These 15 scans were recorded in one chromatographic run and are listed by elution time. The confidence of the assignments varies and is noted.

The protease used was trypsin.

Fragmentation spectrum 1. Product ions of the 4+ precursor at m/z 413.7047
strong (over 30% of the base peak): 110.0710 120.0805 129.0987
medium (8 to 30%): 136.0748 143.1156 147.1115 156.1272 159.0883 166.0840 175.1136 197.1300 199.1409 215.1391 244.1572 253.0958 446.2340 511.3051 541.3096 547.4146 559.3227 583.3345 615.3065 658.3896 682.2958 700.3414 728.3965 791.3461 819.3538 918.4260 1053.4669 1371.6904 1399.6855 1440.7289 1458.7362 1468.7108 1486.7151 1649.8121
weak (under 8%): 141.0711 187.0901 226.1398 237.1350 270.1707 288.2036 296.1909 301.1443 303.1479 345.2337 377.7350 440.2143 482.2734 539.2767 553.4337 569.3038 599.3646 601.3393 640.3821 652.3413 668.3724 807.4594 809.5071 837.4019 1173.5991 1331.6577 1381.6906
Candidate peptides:
1) HDKWDHVVRPESF 99%
Peak assignments:
ion	m/z
immonium H	110.0710
immonium F	120.0805
y1+	166.0840
b2+	253.0958
int VRPE	482.2734
b5+	682.2958
b11++	700.3414
b6+	819.3538
b7+	918.4260
b9+	1173.5991
a11+	1371.6904
b11-H2O+	1381.6906
b11+	1399.6855
b12-H2O+	1468.7108
b12+	1486.7151

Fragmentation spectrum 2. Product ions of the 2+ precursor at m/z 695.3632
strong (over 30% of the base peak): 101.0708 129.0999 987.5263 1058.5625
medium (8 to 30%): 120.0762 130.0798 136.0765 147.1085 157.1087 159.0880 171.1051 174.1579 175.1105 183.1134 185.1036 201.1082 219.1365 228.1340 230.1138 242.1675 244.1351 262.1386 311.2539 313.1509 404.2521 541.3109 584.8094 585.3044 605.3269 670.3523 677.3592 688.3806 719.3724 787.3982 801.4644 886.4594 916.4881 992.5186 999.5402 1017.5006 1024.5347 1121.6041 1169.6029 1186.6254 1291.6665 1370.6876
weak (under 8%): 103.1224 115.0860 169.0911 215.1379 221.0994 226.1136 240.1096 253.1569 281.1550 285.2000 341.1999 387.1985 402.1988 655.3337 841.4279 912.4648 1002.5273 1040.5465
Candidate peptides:
1) TTQAADIFHSGIK isolated at M+1 99%
Peak assignments:
ion	m/z
immonium Q	101.0708
a2+	175.1105
b3-H2O+	313.1509
b4+	402.1988
y4+	404.2521
y5+	541.3109
y11-H2O++	584.8094
y11-NH3++	585.3044
y6+	688.3806
y7+	801.4644
y8+	916.4881
y9+	987.5263
y10-H2O+	1040.5465
y10+	1058.5625
y11-NH3+	1169.6029
y11+	1186.6254

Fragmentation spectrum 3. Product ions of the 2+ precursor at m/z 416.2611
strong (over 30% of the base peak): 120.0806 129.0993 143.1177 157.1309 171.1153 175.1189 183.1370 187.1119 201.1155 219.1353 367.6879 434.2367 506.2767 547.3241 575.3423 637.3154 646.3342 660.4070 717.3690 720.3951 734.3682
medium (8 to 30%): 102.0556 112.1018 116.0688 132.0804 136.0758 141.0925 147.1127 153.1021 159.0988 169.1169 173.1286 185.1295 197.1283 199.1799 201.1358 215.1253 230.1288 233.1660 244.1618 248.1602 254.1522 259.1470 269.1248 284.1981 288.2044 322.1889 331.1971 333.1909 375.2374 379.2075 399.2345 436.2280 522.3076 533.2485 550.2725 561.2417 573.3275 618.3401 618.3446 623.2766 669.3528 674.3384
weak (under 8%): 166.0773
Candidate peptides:
1) GLLLTTGR isolated at M+1 99%
Peak assignments:
ion	m/z
a2+	143.1177
b2-H2O+	153.1021
b2+	171.1153
y1+	175.1189
b3+	284.1981
y6-NH3++	322.1889
y3+	333.1909
y4+	434.2367
y5+	547.3241
y6+	660.4070

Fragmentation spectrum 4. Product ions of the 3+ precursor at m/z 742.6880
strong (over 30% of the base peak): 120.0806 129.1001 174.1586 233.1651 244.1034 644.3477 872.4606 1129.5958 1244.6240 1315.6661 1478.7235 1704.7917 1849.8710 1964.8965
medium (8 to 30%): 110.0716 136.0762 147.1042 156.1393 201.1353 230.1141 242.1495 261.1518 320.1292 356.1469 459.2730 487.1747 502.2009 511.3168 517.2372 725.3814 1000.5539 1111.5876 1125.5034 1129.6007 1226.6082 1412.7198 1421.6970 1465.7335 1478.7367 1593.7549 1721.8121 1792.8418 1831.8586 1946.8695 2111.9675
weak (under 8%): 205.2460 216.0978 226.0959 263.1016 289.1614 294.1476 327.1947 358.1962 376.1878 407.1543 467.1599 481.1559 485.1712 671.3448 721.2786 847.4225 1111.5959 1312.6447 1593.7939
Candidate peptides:
1) LFDGAQDYAN[Deamidated]EKEVGQGINR isolated at M+1 90%
Peak assignments:
ion	m/z
immonium F	120.0806
immonium Y	136.0762
a2+	233.1651
int FD	263.1016
y2+	289.1614
b3+	376.1878
int QDY	407.1543
y4+	459.2730
y6+	644.3477
y8+	872.4606
y9+	1000.5539
y10-H2O+	1111.5876
y10+	1129.5958
y11-H2O+	1226.6082
y11+	1244.6240
y12+	1315.6661
y13+	1478.7235
y14+	1593.7549
y15-NH3+	1704.7917
y15+	1721.8121
y16+	1792.8418
y17-H2O+	1831.8586
y17+	1849.8710
y18+	1964.8965
y19+	2111.9675

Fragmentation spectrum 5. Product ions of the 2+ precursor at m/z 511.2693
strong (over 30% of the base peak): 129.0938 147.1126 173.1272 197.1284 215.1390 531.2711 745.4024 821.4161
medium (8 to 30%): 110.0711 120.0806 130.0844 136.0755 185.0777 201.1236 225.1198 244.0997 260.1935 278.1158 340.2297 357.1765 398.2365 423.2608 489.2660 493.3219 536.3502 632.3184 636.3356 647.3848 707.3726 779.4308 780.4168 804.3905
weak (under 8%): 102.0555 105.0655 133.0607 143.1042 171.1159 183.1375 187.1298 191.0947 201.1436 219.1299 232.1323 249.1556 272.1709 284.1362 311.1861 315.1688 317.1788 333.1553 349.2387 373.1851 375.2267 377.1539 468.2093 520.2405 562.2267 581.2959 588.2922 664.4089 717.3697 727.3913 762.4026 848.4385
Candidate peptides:
1) SLNAFNDLK 99%
Peak assignments:
ion	m/z
immonium F	120.0806
y1-NH3+	130.0844
y1+	147.1126
a2+	173.1272
b2+	201.1236
y2+	260.1935
b3+	315.1688
int NAF	333.1553
y3+	375.2267
y4+	489.2660
y5+	636.3356
y6+	707.3726
y7-NH3+	804.3905
y7+	821.4161

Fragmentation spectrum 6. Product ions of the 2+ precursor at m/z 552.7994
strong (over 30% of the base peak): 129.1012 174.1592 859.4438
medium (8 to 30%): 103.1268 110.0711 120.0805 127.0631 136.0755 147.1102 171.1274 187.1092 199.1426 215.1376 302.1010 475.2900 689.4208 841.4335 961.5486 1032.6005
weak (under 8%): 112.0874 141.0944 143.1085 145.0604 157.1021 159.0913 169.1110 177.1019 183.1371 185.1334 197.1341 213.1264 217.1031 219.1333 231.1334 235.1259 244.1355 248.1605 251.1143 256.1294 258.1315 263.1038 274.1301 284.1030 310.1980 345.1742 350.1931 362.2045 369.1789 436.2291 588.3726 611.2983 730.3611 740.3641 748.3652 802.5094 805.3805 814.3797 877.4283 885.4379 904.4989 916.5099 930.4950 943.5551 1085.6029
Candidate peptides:
1) GDEITILNTK isolated at M+1 99%
Peak assignments:
ion	m/z
y1-H2O+	129.1012
a2+	145.0604
y1+	147.1102
y2-NH3+	231.1334
y2+	248.1605
b3+	302.1010
y3-NH3+	345.1742
y3+	362.2045
y4+	475.2900
y5+	588.3726
b6-H2O+	611.2983
y6+	689.4208
y7+	802.5094

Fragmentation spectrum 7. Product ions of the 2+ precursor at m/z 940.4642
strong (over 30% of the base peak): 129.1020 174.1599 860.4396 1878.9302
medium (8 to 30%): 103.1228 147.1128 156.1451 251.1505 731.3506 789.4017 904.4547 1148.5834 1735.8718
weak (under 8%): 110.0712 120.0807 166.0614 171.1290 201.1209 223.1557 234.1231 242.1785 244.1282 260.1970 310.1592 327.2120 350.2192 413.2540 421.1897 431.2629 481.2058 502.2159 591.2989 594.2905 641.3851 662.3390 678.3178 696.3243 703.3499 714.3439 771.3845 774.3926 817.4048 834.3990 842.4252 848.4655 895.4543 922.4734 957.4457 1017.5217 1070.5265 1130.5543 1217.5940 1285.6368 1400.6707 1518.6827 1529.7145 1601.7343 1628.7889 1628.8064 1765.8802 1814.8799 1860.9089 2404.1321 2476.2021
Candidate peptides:
1) LHVEDHPELFADDTIK isolated at M+1 99%
Peak assignments:
ion	m/z
immonium H	110.0712
immonium F	120.0807
y1-H2O+	129.1020
y1+	147.1128
a2+	223.1557
b2+	251.1505
y2+	260.1970
b3+	350.2192
y5+	591.2989
b5+	594.2905
y6+	662.3390
a6+	703.3499
b6+	731.3506
b8+	957.4457
b9+	1070.5265
y10+	1148.5834
b10+	1217.5940
y11+	1285.6368
y12+	1400.6707
b13+	1518.6827
y13+	1529.7145
b14-H2O+	1601.7343
y14+	1628.7889
prec+	1878.9302

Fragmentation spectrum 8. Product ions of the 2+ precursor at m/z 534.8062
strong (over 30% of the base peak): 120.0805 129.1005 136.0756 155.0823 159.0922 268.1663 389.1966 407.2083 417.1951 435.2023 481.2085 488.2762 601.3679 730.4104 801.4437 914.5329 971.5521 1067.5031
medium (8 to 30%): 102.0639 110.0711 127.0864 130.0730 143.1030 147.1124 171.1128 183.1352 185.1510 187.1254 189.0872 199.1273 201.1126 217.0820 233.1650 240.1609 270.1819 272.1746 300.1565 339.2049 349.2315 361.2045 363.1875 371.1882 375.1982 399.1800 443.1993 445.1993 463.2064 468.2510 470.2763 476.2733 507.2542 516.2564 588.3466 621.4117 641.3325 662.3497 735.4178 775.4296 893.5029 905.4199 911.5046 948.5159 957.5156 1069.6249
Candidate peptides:
1) PGLAEIIAER 99%
Peak assignments:
ion	m/z
a2+	127.0864
b2+	155.0823
b3+	268.1663
b4+	339.2049
y3+	375.1982
b5+	468.2510
y4-H2O+	470.2763
y4+	488.2762
y5+	601.3679
y6+	730.4104
y7+	801.4437
y8+	914.5329
y9+	971.5521

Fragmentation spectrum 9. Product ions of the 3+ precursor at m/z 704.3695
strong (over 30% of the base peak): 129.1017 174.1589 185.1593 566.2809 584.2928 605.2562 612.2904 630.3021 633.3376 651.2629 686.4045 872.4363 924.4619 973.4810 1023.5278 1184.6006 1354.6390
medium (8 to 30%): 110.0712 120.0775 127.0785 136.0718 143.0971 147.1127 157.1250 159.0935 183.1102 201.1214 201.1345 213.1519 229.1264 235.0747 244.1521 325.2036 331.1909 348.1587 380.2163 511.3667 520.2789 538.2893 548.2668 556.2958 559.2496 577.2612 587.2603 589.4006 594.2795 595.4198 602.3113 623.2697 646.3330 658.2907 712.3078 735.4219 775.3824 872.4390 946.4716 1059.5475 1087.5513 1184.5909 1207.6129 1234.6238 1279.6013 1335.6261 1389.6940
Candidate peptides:
1) LVEVTHMNVLTPEEALGEK isolated at M+2 90%
Peak assignments:
ion	m/z
immonium H	110.0712
y1-H2O+	129.1017
y1+	147.1127
b6-H2O++	331.1909
y6+	646.3330
y7+	775.3824
y8+	872.4363
b8+	924.4619
y9+	973.4810
b9+	1023.5278

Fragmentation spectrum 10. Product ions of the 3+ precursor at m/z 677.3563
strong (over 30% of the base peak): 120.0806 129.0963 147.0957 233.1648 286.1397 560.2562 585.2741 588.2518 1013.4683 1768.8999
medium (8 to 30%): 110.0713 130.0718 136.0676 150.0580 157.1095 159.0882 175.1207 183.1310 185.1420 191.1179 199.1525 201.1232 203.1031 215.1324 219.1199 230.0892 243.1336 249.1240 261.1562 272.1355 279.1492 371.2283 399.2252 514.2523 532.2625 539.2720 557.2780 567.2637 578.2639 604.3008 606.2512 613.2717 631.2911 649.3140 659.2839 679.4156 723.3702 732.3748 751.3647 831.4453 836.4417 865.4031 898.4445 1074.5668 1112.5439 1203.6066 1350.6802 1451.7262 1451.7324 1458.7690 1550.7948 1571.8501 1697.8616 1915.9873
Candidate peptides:
1) IFAFVTFEDKVDVEELK isolated at M+1 99%
Peak assignments:
ion	m/z
immonium F	120.0806
a2+	233.1648
b2+	261.1562
y3-H2O+	371.2283
y6+	732.3748
y7+	831.4453
y9+	1074.5668
y10+	1203.6066
y11+	1350.6802
y12+	1451.7262
y13+	1550.7948
y14+	1697.8616
y15+	1768.8999

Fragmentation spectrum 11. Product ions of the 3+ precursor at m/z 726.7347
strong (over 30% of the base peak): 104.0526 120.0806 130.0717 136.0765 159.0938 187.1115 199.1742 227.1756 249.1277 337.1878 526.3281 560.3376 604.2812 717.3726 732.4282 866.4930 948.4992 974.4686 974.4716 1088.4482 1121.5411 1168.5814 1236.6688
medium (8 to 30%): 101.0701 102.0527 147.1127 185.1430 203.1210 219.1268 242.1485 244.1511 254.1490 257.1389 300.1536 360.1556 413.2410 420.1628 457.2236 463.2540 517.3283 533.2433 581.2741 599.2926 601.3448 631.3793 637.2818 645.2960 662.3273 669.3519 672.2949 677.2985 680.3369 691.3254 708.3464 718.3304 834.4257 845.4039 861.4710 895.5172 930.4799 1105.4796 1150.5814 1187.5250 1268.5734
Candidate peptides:
1) LLIDALQQIGYSETAATLQK isolated at M+2 99%
Peak assignments:
ion	m/z
immonium Q	101.0701
immonium Y	136.0765
y1+	147.1127
b2+	227.1756
int IDA	300.1536
int LIDA	413.2410
b5+	526.3281
y5+	560.3376
y6+	631.3793
y7+	732.4282
y8+	861.4710
b8+	895.5172
y9-H2O+	930.4799
y9+	948.4992
y11-H2O+	1150.5814
y11+	1168.5814

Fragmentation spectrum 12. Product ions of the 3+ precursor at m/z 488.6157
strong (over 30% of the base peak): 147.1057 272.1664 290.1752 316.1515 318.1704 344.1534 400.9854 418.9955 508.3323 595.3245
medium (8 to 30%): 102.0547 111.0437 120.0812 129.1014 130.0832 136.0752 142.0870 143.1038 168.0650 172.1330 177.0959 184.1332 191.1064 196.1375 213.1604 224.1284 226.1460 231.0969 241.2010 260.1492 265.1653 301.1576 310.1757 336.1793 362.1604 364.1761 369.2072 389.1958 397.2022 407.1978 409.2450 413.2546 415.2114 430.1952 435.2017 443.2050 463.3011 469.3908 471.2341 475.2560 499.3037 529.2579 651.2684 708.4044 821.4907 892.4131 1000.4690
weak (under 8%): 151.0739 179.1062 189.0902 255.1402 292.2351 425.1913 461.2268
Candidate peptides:
1) TEAQVLLLWVYK isolated at M+1 90%
Peak assignments:
ion	m/z
immonium E	102.0547
y1-H2O+	129.1014
immonium Y	136.0752
b2+	231.0969
y2+	310.1757
y3+	409.2450
b4+	430.1952
b5+	529.2579
y4+	595.3245
y5+	708.4044
y6+	821.4907

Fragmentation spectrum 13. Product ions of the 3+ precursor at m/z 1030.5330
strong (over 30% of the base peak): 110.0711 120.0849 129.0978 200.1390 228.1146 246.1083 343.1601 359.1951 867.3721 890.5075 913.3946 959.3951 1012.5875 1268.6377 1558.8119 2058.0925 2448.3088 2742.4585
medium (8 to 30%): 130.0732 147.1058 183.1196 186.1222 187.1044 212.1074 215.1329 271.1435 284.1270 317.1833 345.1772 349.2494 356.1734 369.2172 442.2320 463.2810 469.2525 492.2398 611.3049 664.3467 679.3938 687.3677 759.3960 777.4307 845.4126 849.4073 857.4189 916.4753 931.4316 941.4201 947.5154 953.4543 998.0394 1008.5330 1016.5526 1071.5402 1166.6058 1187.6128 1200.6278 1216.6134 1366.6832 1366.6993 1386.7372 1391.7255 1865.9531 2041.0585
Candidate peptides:
1) SSAVFM[Oxidation]PQTTVHLLPASLNEFLSLQPDK isolated at M+3 55%
Peak assignments:
ion	m/z
immonium H	110.0711
b3+	246.1083
a4+	317.1833
b4+	345.1772
y3+	359.1951
b5+	492.2398
y6+	687.3677
y8+	947.5154
b22++	1200.6278
y14+	1558.8119
y22+	2448.3088
y24+	2742.4585

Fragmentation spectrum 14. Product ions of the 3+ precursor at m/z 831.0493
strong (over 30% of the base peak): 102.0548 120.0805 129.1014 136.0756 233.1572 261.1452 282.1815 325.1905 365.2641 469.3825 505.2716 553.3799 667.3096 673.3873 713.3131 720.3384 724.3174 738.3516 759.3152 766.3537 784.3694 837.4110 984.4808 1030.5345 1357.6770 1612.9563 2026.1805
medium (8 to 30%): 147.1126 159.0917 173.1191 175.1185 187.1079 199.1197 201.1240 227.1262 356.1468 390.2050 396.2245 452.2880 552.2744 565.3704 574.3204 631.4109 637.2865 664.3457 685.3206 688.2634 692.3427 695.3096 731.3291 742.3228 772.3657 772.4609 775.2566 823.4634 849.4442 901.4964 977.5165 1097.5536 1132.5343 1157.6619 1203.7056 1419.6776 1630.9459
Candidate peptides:
1) EEENWSTDPEEIEEVVQDAIK isolated at M+2 90%
Peak assignments:
ion	m/z
a1+	102.0548
y1-H2O+	129.1014
y1+	147.1126
immonium W	159.0917
y5+	574.3204
y6+	673.3873
b5+	688.2634
y12-H2O++	692.3427
y7+	772.4609
y8+	901.4964
y9+	1030.5345

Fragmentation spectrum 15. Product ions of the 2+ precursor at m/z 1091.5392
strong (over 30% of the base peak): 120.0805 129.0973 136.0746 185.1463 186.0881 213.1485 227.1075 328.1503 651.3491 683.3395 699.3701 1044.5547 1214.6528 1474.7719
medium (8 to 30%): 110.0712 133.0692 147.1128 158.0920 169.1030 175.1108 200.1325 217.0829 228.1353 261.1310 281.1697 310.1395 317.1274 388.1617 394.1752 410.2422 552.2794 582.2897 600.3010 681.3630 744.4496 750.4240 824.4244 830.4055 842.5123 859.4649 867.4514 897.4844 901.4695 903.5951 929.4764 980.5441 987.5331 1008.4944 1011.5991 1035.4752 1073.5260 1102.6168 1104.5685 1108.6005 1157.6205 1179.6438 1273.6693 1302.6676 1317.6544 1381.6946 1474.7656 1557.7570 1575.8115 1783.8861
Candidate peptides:
1) SEYPETPYGIFFVVGNSFK isolated at M+1 90%
Peak assignments:
ion	m/z
immonium F	120.0805
immonium Y	136.0746
y1+	147.1128
b2+	217.0829
int PET-H2O	310.1395
int PET	328.1503
y5+	552.2794
y6+	651.3491
y7+	750.4240
y8+	897.4844
y16++	901.4695
y9+	1044.5547
y10+	1157.6205
y11+	1214.6528
y13+	1474.7719
y14+	1575.8115
y16-H2O+	1783.8861